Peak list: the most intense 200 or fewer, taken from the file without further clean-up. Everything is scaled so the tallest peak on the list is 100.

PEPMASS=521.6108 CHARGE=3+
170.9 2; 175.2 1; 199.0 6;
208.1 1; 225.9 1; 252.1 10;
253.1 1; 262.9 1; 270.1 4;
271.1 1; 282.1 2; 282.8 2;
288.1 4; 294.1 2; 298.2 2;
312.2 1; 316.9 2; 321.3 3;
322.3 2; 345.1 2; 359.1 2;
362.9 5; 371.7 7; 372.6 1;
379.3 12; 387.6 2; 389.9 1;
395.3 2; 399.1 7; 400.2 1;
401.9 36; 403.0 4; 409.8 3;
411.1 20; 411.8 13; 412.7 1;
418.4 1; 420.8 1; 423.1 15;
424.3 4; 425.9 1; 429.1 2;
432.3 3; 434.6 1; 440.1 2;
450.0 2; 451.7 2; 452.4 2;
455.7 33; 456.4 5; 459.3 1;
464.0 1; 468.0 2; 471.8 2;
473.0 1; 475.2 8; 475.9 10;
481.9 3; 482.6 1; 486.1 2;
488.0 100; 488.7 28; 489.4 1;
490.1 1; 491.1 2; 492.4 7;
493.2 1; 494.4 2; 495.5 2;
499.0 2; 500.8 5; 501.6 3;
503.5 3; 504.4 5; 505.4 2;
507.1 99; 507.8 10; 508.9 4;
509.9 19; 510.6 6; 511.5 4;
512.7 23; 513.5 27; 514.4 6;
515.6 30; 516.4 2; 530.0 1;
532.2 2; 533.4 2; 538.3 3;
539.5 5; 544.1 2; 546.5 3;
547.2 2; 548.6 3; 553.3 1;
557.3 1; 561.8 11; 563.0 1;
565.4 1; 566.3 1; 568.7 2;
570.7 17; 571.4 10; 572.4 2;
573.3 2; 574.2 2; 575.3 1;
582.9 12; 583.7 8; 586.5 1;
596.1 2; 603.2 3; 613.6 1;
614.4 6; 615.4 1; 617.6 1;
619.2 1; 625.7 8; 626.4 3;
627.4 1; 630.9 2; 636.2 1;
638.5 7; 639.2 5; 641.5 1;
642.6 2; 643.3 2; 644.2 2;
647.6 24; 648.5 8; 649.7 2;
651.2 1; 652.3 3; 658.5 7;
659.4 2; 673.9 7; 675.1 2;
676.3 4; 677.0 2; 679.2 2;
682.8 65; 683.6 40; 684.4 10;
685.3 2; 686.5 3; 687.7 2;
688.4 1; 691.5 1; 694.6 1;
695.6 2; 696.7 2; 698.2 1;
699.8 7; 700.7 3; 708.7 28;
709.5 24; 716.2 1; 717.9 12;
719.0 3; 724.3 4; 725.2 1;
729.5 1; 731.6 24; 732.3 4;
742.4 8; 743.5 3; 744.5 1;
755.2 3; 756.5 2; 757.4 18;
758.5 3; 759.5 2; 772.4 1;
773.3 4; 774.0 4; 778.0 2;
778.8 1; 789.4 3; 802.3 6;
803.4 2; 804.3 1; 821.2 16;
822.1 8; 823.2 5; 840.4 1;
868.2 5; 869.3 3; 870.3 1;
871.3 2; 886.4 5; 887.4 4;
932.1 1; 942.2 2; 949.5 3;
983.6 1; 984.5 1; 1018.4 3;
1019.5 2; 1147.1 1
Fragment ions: b3-H2O 252.1, b3 270.1, b4 399.1, b4 13C 400.2, y6²⁺ or b8-H2O²⁺ 411.1, y3 423.1, y3 13C 424.3, y11³⁺ 455.7, y12³⁺ 488.0, b9²⁺ 513.5, precursor-H2O³⁺ 515.6, y4 538.3, b10-H2O²⁺ 561.8, b10²⁺ 570.7, y9²⁺ 582.9, b6 614.4, b6 13C 615.4, y10²⁺ 647.6, y11²⁺ 682.8, b12²⁺ 708.7, y12²⁺ 731.6, b7 742.4, b7 13C 743.5, y6 821.2, y6 13C 822.1, y7 949.5
Best match: TPAESKKPWDYLK (almost certain, 99%)
Modified residues: none; Theoretical neutral mass: 1561.8140 Da; Share of listed intensity explained: 38%; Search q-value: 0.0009; Precursor neutral mass: 1561.811 Da

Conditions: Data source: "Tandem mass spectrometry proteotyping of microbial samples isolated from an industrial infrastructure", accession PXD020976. Microbial isolates from water of two industrial radionuclide storage pools were cultured and identified by tandem mass spectrometry proteotyping (phylopeptidomics). Each isolate proteome was analysed to determine its taxonomy, with no experimental comparison between conditions. Proteins were subjected to digestion with trypsin. The experiment used LTQ Orbitrap as its mass spectrometer. Fragment m/z values are accurate only to about 0.5.